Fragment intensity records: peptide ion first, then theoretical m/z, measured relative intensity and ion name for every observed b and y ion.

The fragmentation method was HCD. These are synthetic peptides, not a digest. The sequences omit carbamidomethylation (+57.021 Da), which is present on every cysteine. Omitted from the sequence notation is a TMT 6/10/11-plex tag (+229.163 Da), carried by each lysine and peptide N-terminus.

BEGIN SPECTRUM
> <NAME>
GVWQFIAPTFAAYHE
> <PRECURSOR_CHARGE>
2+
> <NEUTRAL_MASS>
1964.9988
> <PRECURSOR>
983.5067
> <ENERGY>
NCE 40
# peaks
    285.119,100 <y2>
    700.398,84 <b4>
    847.466,80 <b5>
    386.260,47 <b2>
    960.550,42 <b6>
    1031.588,38 <b7>
    572.339,31 <b3>
    287.192,24 <b1>
    448.183,14 <y3>
    519.220,5 <y4>
    590.257,3 <y5>
    935.426,2 <y8>
    1229.688,2 <b9>
    737.325,1 <y6>
END SPECTRUM

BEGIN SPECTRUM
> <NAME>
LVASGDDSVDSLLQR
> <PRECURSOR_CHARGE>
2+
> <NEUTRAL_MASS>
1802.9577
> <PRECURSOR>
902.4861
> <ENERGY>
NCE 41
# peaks
    343.254,100 <b1>
    616.378,97 <y5>
    175.119,52 <y1>
    442.323,50 <b2>
    513.360,30 <b3>
    917.505,28 <y8>
    887.467,20 <b7>
    974.499,14 <b8>
    1032.532,13 <y9>
    600.392,12 <b4>
    772.440,12 <b6>
    303.178,10 <y2>
    416.262,8 <y3>
    1188.595,8 <b10>
    1362.650,7 <y13>
    529.346,6 <y4>
    657.413,5 <b5>
    731.405,5 <y6>
    1291.612,5 <y12>
    1461.718,5 <y14>
    1275.627,4 <b11>
    1204.580,3 <y11>
    830.473,2 <y7>
    1073.568,2 <b9>
    1147.559,2 <y10>
END SPECTRUM

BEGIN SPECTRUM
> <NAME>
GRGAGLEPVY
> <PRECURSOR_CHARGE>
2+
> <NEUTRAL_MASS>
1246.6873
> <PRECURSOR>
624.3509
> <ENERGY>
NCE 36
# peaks
    484.280,100 <b8(2+)>
    435.753,62 <b7(2+)>
    870.500,56 <b7>
    533.814,21 <b9(2+)>
    741.457,10 <b6>
    371.232,9 <b6(2+)>
    378.202,9 <y3>
    182.081,6 <y1>
    281.150,6 <y2>
    628.373,4 <b5>
    1066.621,4 <b9>
    314.690,3 <b5(2+)>
    443.293,2 <b2>
END SPECTRUM

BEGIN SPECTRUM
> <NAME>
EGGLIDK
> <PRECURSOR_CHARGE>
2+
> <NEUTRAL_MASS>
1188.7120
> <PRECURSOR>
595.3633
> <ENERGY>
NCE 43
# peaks
    376.276,100 <y1>
    586.340,55 <b4>
    359.213,37 <b1>
    473.256,37 <b3>
    814.451,37 <b6>
    491.303,31 <y2>
    831.514,20 <y6>
    699.424,18 <b5>
    604.387,17 <y3>
    416.234,13 <b2>
    717.471,5 <y4>
    774.492,5 <y5>
END SPECTRUM

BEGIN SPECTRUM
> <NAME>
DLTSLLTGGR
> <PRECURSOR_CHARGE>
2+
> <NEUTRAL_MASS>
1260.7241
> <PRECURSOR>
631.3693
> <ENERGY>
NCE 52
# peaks
    345.197,100 <b1>
    175.119,63 <y1>
    646.361,27 <b4>
    559.329,25 <b3>
    458.281,24 <b2>
    459.274,21 <y9(2+)>
    289.162,14 <y3>
    390.210,7 <y4>
    232.140,6 <y2>
    503.294,4 <y5>
    759.445,4 <b5>
    616.378,3 <y6>
END SPECTRUM

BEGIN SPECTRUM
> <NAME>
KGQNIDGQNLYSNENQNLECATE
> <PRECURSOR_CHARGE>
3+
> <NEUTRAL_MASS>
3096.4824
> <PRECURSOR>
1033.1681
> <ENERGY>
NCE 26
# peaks
    763.938,100 <b10(2+)>
    845.470,87 <b11(2+)>
    1245.143,37 <b18(2+)>
    249.108,36 <y2>
    1010.529,36 <b14(2+)>
    1309.664,36 <b19(2+)>
    1188.601,35 <b17(2+)>
    707.396,32 <b9(2+)>
    480.176,31 <y4>
    946.007,28 <b13(2+)>
    650.375,27 <b8(2+)>
    557.835,26 <b6(2+)>
    1131.579,23 <b16(2+)>
    888.986,21 <b12(2+)>
    1067.550,18 <b15(2+)>
    500.321,15 <b5(2+)>
    1114.662,13 <b6>
    148.060,10 <y1>
    1425.198,8 <b21(2+)>
END SPECTRUM